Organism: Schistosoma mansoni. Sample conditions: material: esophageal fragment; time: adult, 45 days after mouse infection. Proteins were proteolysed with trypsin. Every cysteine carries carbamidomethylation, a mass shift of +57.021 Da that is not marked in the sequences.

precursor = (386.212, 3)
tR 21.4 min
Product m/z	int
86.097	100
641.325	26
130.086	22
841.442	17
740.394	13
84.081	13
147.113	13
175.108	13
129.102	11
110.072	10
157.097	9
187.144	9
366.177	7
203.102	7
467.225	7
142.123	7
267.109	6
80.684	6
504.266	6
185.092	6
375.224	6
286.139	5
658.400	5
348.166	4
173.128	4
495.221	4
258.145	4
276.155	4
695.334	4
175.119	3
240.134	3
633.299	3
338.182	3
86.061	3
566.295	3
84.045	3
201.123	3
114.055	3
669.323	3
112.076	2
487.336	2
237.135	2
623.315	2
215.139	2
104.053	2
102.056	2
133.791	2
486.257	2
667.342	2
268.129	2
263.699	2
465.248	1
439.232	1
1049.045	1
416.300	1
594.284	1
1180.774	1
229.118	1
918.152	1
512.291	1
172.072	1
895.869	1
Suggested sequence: ITTTVHEVEK, 0.99
PTMs: none | Molecular formula: C50H85N13O18 | Bonds covered: 8 of 9 | Measured neutral mass: 1155.614 Da | Stretches of unproven order: I1-T2
Assigned peaks:
| m/z | ion |
|---|---|
| 84.045 | E-H2O immonium |
| 84.081 | K-NH3 immonium |
| 86.097 | L/I immonium |
| 102.056 | E immonium |
| 110.072 | H immonium |
| 129.102 | y1-H2O |
| 130.086 | y1-NH3 |
| 147.113 | y1 |
| 173.128 | internal-TV-CO |
| 175.108 | internal-TT-CO |
| 185.092 | internal-TT-H2O |
| 187.144 | a2 |
| 201.123 | internal-TV |
| 203.102 | internal-TT |
| 215.139 | b2 |
| 229.118 | internal-EV |
| 237.135 | internal-VH |
| 258.145 | y2-H2O |
| 267.109 | internal-HE |
| 276.155 | y2 |
| 338.182 | internal-TVH |
| 348.166 | internal-VHE-H2O |
| 366.177 | internal-VHE |
| 375.224 | y3 |
| 439.232 | internal-TTVH |
| 465.248 | internal-VHEV |
| 467.225 | internal-TVHE |
| 486.257 | y4-H2O |
| 495.221 | internal-HEVE |
| 504.266 | y4 |
| 623.315 | y5-H2O |
| 641.325 | y5 |
| 740.394 | y6 |
| 841.442 | y7 |